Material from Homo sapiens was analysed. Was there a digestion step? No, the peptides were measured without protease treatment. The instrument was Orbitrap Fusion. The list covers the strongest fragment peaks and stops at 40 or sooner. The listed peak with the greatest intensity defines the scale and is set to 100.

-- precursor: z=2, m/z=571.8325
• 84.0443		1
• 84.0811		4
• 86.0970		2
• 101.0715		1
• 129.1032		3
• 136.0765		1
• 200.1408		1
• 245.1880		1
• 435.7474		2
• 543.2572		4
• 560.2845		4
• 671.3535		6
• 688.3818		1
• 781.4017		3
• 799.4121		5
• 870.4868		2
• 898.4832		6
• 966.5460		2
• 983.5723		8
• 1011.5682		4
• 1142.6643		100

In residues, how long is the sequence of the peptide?
9 amino acid residues.

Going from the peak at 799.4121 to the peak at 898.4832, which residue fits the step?
Observed 99.0711, residue mass 99.0684, matched to valine (V).

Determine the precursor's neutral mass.
From (m/z − 1.00728) × 2 we get 1141.650 Da.

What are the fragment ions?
[(245.19, "y(2) +LL"), (543.26, "b(4)"), (671.35, "b(5) +K"), (799.41, "b(6) +Q"), (898.48, "b(7) +V"), (1011.57, "b(8) +L"), (781.40, "b(6)-H2O"), (870.49, "a(7)"), (983.57, "a(8)"), (1142.66, "p"), (84.04, "E-H2O immonium"), (84.08, "K-NH3 immonium"), (86.10, "L/I immonium"), (101.07, "Q immonium")]

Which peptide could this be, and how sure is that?
RQEEKQVLL
ID confidence: 0.99

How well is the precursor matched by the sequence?
Error +4.3 ppm vs. calculated m/z 571.8300.